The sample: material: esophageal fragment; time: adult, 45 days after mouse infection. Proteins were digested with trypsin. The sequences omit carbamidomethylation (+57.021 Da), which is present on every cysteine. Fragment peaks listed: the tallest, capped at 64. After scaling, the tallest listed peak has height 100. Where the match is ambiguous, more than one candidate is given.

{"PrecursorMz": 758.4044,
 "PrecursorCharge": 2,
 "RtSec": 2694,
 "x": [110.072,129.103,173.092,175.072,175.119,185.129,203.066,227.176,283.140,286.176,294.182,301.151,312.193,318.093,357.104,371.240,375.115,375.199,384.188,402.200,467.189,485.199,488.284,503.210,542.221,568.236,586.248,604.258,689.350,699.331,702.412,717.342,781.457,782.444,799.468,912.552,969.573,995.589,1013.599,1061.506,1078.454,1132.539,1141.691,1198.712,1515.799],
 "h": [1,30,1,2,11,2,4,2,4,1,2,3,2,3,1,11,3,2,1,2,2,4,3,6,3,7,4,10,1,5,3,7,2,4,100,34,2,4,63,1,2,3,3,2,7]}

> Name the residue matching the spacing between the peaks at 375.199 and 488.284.
They sit 113.085 apart, and that matches leucine or isoleucine (L/I) (residue mass 113.084).

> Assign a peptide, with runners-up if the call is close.
SDDGKTLPTLLAER
Probability: 0.99
Close rivals: none

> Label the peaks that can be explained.
175.072 [a2] | 175.119 [y1] | 185.129 [int(LA)] | 203.066 [b2] | 227.176 [int(LL)] | 294.182 [int(TLP-H2O)] | 301.151 [int(DGK)] | 312.193 [int(TLP)] | 318.093 [b3] | 357.104 [b4-H2O] | 375.115 [b4] | 375.199 [y3] | 402.200 [int(DGKT)] | 485.199 [b5-H2O] | 488.284 [y4] | 503.210 [b5] | 586.248 [b6-H2O] | 604.258 [b6] | 689.350 [a7] | 699.331 [b7-H2O] | 702.412 [y6] | 717.342 [b7] | 781.457 [y7-H2O] | 782.444 [y7-NH3] | 799.468 [y7] | 912.552 [y8] | 995.589 [y9-H2O] | 1013.599 [y9] | 1141.691 [y10] | 1198.712 [y11] | 1515.799 [p]

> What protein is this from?
Fructose-bisphosphate aldolase (P53442), residues 88 to 101.

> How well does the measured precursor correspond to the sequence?
By calculation the m/z is 758.4043, which means an error of +0.1 ppm.

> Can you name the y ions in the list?
y1, y3, y4, y6, y7, y8, y9, y10 and y11.

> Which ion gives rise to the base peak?
That peak, m/z 799.468, is y7: the last 7 residues (PTLLAER), charge 1+.